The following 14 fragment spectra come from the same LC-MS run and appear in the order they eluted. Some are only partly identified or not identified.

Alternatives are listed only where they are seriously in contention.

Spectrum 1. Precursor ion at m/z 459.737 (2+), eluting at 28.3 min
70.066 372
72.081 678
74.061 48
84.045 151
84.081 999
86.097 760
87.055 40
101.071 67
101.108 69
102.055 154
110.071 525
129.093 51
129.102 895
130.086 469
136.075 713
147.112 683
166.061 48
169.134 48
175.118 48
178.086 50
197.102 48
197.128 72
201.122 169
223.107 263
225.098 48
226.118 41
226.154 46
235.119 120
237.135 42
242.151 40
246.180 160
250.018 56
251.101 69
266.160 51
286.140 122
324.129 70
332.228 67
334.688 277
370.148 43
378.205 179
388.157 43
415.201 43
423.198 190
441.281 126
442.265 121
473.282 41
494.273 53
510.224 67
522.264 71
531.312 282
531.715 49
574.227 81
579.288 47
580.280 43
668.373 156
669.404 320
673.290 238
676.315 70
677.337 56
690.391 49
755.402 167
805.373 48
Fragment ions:
y1 147.112
y2 246.180
y5 531.312
y5(2+) 266.160
y6 668.373
y6(2+) 334.688
y7 755.402
y7(2+) 378.205
b2 251.101
b3 388.157
b5 574.227
b6 673.290
y1-H2O 129.102
y1-NH3 130.086
b3-H2O 370.148
a2 223.107
internal SH-CO 197.102
internal SH 225.098
internal GEV 286.140
internal HGE 324.129
internal HGEV 423.198
imm. V 72.081
imm. E-H2O 84.045
imm. K-NH3 84.081
imm. K 101.108
imm. E 102.055
imm. H 110.071
imm. Y 136.075
Peptide: YSHGEVVK, very high

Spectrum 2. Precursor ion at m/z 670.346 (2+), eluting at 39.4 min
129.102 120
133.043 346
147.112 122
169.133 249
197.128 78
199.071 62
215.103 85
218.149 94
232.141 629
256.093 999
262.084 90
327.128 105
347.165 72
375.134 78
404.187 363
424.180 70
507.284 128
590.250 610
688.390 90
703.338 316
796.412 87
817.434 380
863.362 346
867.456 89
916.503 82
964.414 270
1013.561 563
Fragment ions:
y1 147.112
y2 218.149
y6 688.390
y7 817.434
y8 916.503
y9 1013.561
y9(2+) 507.284
b2 199.071
b3 256.093
b4 327.128
b5 424.180
y1-H2O 129.102
internal PV-CO 169.133
internal PV 197.128
Peptide: TN[-17.0265]GAPVENKDIAK, moderate

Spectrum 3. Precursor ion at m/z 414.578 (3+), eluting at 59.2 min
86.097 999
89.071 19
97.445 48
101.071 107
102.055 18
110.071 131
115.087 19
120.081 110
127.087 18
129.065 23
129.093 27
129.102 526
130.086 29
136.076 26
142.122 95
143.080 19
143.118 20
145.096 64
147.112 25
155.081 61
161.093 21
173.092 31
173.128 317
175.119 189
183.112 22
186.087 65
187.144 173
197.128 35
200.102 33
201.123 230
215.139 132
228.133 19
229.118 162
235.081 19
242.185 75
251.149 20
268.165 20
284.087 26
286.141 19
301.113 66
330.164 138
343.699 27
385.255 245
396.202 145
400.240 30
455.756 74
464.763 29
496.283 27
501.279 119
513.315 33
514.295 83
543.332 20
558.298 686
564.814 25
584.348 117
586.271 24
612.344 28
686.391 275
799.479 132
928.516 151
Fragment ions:
y1 175.119
y4 501.279
y5 558.298
y6 686.391
y6(2+) 343.699
y7 799.479
y7(2+) 400.240
y8 928.516
y8(2+) 464.763
y9(2+) 514.295
y10(2+) 564.814
b2 215.139
y8-H2O(2+) 455.756
b2-H2O 197.128
a2 187.144
internal GP-CO 127.087
internal GP 155.081
internal TV-CO 173.128
internal TV-H2O 183.112
internal TV 201.123
internal VE 229.118
internal IK 242.185
internal TVE 330.164
imm. L/I 86.097
imm. Q 101.071
imm. E 102.055
Peptide: ITVEIKGPTQR, very high

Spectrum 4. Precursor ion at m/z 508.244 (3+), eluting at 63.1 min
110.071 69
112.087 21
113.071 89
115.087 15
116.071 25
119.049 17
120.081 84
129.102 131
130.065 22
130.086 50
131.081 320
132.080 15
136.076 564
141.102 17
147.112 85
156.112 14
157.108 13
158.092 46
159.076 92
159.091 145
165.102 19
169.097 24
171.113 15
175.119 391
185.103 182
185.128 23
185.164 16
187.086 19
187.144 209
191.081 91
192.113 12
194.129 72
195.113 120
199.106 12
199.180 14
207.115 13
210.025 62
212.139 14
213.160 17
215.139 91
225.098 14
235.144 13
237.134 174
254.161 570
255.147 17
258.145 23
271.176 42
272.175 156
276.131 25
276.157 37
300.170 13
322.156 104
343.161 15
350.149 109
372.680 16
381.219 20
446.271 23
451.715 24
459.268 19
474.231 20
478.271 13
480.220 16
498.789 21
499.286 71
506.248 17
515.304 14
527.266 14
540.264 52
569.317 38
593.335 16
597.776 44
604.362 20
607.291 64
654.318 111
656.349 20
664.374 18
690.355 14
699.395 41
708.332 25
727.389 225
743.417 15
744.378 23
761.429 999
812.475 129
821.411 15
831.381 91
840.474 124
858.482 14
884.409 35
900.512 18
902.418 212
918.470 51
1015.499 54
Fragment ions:
y1 147.112
y2 276.157
y4 506.248
y5 607.291
y6(2+) 372.680
y7 831.381
y8 902.418
y8(2+) 451.715
y9 1015.499
b2 159.076
y1-H2O 129.102
y1-NH3 130.086
y2-H2O 258.145
y8-H2O 884.409
a2 131.081
imm. H 110.071
imm. Y 136.076
imm. W 159.091
Peptide: SAYWIASHTTEEK, very high

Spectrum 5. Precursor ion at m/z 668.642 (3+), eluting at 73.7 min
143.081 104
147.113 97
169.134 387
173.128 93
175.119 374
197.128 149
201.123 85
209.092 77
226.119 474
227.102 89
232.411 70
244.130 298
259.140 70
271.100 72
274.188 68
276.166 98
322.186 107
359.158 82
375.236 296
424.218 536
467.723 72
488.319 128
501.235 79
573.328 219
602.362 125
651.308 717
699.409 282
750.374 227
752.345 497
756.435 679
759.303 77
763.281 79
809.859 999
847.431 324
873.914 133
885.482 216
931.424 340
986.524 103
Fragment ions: none
Peptide: no reliable match

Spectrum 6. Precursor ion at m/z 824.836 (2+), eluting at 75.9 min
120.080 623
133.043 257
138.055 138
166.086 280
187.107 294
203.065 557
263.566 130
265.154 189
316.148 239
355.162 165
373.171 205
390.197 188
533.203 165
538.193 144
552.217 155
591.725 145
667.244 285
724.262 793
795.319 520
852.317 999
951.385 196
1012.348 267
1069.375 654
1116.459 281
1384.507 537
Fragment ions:
y1 166.086
y2 265.154
y12 1116.459
b2 203.065
b3 316.148
b4 373.171
b5 533.203
b15 1384.507
b4-H2O 355.162
imm. F 120.080
imm. C(cam) 133.043
Peptide: SDLGC[+57.0215]GAGGGHDNADVF, high

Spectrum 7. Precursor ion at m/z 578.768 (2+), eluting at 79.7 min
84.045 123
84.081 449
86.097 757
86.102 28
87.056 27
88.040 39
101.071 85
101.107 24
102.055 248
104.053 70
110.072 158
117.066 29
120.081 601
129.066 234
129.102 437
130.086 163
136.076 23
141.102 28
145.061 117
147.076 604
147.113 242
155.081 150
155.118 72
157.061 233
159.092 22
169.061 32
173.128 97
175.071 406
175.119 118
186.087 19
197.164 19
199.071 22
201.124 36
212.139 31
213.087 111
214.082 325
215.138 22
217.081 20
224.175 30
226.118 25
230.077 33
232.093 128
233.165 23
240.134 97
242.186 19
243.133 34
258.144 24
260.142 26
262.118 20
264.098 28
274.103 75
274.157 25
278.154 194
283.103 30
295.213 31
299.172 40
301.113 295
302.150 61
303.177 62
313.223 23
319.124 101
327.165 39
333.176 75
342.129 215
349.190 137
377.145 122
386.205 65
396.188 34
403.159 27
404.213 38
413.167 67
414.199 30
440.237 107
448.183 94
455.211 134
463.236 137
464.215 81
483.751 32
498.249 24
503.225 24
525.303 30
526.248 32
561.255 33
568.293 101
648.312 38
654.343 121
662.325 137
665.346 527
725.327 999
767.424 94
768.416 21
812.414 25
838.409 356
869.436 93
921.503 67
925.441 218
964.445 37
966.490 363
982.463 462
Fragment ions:
y1 147.113
y2 278.154
y3 349.190
y4 464.215
y6 725.327
y7 838.409
y8 925.441
y9 982.463
b2 175.071
b3 232.093
b4 319.124
y1-H2O 129.102
y1-NH3 130.086
y2-H2O 260.142
y9-H2O 964.445
y10-H2O(2+) 526.248
b2-H2O 157.061
b3-H2O 214.082
b4-H2O 301.113
b5-H2O 414.199
a2 147.076
internal SG-CO 117.066
internal SG 145.061
internal SL-CO 173.128
internal SL 201.124
internal NN[+0.9840] 230.077
internal GSL-H2O 240.134
internal GSL 258.144
internal FN 262.118
internal FNN[+0.9840] 377.145
internal FNN[+0.9840]A 448.183
imm. K-NH3 84.081
imm. L/I 86.097
imm. N 87.056
imm. K 101.107
imm. M 104.053
imm. F 120.081
Peptide: SSGSLFNN[+0.9840]AMK, low; alternatively SSGSLFN[+0.9840]NAMK, low
The doubt is over which residue is modified.

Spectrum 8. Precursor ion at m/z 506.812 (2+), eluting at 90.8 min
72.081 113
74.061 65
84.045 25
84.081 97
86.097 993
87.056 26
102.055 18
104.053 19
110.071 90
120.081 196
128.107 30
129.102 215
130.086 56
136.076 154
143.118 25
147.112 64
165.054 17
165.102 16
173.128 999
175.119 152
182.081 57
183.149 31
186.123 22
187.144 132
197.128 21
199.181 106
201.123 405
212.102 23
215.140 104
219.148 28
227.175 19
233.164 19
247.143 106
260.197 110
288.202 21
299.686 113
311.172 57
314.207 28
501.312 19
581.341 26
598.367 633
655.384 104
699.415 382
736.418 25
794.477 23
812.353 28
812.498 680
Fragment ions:
y1 175.119
y2 288.202
y4 501.312
y5 598.367
y5(2+) 299.686
y6 699.415
y7 812.498
b2 201.123
b3 314.207
y5-NH3 581.341
a2 173.128
internal IT-CO 187.144
internal IT-H2O 197.128
internal II-CO 199.181
internal PN 212.102
internal IT 215.140
internal II 227.175
internal PNV 311.172
imm. V 72.081
imm. T 74.061
imm. L/I 86.097
imm. N 87.056
Peptide: SIITPNVLR, very high

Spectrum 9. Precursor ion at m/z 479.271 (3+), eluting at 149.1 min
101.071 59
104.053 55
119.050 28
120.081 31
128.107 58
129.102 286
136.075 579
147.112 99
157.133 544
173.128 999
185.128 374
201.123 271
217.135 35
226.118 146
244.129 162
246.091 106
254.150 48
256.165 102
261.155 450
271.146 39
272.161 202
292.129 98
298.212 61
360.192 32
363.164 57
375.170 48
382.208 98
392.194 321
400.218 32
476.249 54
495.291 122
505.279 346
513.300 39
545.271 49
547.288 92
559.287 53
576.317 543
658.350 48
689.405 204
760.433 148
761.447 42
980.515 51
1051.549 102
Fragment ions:
y1 147.112
y2 261.155
y3 392.194
y4 505.279
y5 576.317
y6 689.405
y7 760.433
y9 980.515
y10 1051.549
b2 201.123
b3 272.161
b6 513.300
y1-H2O 129.102
y2-NH3 244.129
y3-NH3 375.170
y5-NH3 559.287
b3-H2O 254.150
b6-H2O 495.291
b7-H2O 658.350
a2 173.128
internal AI-CO 157.133
internal AI 185.128
internal MN 246.091
internal AIA 256.165
internal AGY 292.129
internal LAL 298.212
internal AGYA 363.164
imm. M 104.053
imm. Y 136.075
Peptide: TVAIAGYALALMNK, very high

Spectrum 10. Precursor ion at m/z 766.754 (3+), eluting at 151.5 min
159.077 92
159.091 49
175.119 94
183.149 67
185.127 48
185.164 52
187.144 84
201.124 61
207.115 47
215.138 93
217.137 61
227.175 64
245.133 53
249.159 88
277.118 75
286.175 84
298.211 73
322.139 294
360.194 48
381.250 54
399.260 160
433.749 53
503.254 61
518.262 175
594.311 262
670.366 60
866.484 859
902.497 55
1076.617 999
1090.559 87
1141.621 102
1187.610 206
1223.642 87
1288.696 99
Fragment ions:
y1 175.119
y6 670.366
y8 866.484
y8(2+) 433.749
y10 1076.617
y11 1223.642
b2 159.077
b3 322.139
y12-CH4SO 1288.696
b5-H2O 518.262
internal IA 185.127
internal IT-CO 187.144
internal VT 201.124
internal IT 215.138
internal LL 227.175
internal TIA 286.175
internal IAL 298.211
internal ITIA 399.260
internal LLEM[+15.9949] 503.254
Peptide: SAYITIALLEM[+15.9949]PLPVTHSAVR, high

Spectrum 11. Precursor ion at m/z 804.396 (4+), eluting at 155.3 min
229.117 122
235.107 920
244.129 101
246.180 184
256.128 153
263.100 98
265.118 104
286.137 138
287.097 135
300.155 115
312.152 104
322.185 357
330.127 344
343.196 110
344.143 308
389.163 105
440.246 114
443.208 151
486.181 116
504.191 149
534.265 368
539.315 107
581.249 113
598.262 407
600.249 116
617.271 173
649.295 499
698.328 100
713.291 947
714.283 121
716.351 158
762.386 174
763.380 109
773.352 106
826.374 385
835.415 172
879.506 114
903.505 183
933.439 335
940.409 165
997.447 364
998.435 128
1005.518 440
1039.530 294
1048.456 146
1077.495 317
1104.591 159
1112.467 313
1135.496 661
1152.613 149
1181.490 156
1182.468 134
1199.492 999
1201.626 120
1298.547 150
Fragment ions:
y2 322.185
y4 598.262
y5 713.291
y6 826.374
y7 940.409
y8 997.447
y9 1112.467
y10 1199.492
y10(2+) 600.249
y11 1298.547
b4 389.163
b5 504.191
b6 617.271
b7 716.351
b8 773.352
y4-CH4SO 534.265
y4-NH3 581.249
y8-CH4SO 933.439
y10-CH4SO 1135.496
y10-H2O 1181.490
y10-NH3 1182.468
b3-H2O 256.128
b5-H2O 486.181
b7-H2O 698.328
internal DL 229.117
internal KD 244.129
internal GID 286.137
internal N[+0.9840]GN 287.097
internal DPV 312.152
internal VDD 330.127
internal DDL 344.143
internal KDPV 440.246
internal VDDL 443.208
Peptide: SSVDDLVGIDYSLLKDPVVSN[+0.9840]GNLDM[+15.9949]EFR, high

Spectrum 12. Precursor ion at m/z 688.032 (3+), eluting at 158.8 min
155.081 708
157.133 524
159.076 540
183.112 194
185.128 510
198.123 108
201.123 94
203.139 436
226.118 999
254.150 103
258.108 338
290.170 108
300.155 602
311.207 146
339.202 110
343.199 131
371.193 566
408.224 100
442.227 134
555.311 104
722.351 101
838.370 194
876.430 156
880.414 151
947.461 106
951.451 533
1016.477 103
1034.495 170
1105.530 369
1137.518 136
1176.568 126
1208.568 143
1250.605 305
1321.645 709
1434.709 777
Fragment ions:
y2 203.139
y3 290.170
b2 185.128
b3 300.155
b4 371.193
b6 555.311
b14 1321.645
b15 1434.709
a2 157.133
a4 343.199
internal PG 155.081
internal AS 159.076
internal LS-H2O 183.112
internal LS 201.123
internal PGA 226.118
internal ADA 258.108
internal LPGA 339.202
Peptide: IADALASAAGHLDDLPGALSAL, high

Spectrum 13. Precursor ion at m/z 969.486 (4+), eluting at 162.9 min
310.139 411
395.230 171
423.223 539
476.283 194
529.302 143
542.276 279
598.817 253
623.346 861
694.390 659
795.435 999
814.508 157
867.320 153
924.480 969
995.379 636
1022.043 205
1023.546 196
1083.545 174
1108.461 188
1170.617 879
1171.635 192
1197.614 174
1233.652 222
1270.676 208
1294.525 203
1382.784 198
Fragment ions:
y4 476.283
y5 623.346
y6 694.390
y7 795.435
y8 924.480
y9 1023.546
y10 1170.617
y18(2+) 1022.043
b7 867.320
b8 995.379
b9 1108.461
b11 1294.525
internal PPD 310.139
internal DIPP 423.223
Peptide: EVFC[+57.0215]SDEQLADIPPDIPPHITDIVFVETAFTTVR picked at isotope +3, high

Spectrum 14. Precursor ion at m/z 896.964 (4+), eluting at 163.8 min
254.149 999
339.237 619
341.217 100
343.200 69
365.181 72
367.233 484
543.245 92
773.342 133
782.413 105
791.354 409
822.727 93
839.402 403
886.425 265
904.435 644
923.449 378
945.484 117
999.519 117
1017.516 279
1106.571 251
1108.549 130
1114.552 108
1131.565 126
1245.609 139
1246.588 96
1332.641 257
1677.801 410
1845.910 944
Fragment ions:
y6 782.413
y7 945.484
y8 1108.549
y9 1245.609
y10 1332.641
y13 1677.801
y13(2+) 839.402
y15 1845.910
y15(2+) 923.449
y19(2+) 1106.571
b6 543.245
b8 791.354
b9 904.435
b10 1017.516
b11 1131.565
b8-H2O 773.342
b9-H2O 886.425
b10-H2O 999.519
b11-NH3 1114.552
internal PVG 254.149
internal ILN 341.217
internal PVGI 367.233
Peptide: SPSVGDTFILNLQPVGIPAPTFSHYYYMIISR picked at isotope +1, high

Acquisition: The protein sample was treated with trypsin for digestion. Measured on Q Exactive Plus.